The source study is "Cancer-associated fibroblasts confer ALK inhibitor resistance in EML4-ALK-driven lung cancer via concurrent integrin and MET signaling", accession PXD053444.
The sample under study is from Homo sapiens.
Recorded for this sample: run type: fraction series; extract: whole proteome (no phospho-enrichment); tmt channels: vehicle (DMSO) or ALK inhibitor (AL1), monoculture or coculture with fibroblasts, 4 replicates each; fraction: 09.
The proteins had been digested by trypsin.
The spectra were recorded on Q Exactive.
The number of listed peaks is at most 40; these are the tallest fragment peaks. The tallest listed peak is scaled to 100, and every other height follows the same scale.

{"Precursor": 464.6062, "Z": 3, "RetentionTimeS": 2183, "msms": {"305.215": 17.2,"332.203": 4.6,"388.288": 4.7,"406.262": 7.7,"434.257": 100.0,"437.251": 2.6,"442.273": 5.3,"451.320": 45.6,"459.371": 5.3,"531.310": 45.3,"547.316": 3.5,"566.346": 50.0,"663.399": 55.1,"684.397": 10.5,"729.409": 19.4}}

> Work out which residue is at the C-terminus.
Lysine (K)

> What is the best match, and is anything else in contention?
(tmtpro)-EPPTPDK(tmtpro)
Certainty: very high

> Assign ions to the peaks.
451.320 y1, 566.346 y2, 663.399 y3, 332.203 y3²⁺, 434.257 b1, 531.310 b2, 729.409 b4, 406.262 a1, 305.215 intact tag

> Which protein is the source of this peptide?
Protein ERGIC-53 (LMAN1, P49257), residues 273 to 279.

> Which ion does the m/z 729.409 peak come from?
The peak at m/z 729.409 is b4: the first 4 residues (EPPT), charge 1+.

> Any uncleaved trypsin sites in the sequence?
There are none.